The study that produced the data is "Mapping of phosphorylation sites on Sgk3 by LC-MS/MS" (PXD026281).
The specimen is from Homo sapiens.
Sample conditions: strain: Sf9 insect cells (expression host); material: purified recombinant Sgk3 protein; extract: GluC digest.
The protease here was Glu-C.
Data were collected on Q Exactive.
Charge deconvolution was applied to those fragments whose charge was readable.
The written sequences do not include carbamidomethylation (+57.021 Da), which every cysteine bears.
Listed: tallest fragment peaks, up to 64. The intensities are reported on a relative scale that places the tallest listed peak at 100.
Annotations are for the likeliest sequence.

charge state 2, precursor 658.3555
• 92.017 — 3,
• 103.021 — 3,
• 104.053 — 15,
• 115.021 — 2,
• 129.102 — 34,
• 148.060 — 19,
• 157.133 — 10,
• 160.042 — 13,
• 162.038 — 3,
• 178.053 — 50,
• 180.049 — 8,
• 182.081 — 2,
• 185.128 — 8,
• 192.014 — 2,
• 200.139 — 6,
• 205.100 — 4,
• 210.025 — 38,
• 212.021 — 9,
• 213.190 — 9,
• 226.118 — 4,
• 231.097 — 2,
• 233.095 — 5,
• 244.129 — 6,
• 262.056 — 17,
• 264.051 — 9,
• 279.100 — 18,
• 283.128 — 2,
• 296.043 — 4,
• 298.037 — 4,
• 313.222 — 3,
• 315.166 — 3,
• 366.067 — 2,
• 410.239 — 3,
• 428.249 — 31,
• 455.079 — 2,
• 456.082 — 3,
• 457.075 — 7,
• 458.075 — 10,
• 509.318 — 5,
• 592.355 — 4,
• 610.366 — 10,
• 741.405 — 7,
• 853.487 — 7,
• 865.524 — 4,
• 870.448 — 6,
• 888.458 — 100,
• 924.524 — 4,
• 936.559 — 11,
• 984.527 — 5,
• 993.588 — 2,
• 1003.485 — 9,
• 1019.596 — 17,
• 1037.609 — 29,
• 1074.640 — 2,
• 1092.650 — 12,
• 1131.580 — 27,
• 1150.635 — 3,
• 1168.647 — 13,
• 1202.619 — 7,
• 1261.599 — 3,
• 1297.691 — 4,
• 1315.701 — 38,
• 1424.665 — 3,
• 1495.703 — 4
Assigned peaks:
mz,ion
104.053,imm(M)
148.060,y1
157.133,a2
185.128,b2
200.139,internal AK
205.100,internal TM-CO
233.095,internal TM
244.129,internal KD
279.100,y2
313.222,b3
315.166,internal AKD
410.239,b4-H2O
428.249,b4
509.318,internal PRIAA
610.366,internal PRIAAT
865.524,b8
870.448,y8-H2O
888.458,y8
936.559,b9
1003.485,y9
1019.596,b10-H2O
1037.609,b10
1131.580,y10
1150.635,b11-H2O
1168.647,b11
1202.619,y11
1315.701,precursor
Candidate sequences: {"LAKDPRIAATME": "99%"}
Modifications: none; Formula: C56H98N16O18S; Error: -0.1 ppm; Share of listed intensity explained: 58%; Cleavages seen: 8 of 11; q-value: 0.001; Protein: Maltose/maltodextrin-binding periplasmic protein (malE, P0AEX9); Residues whose order the peaks leave open: P5-A8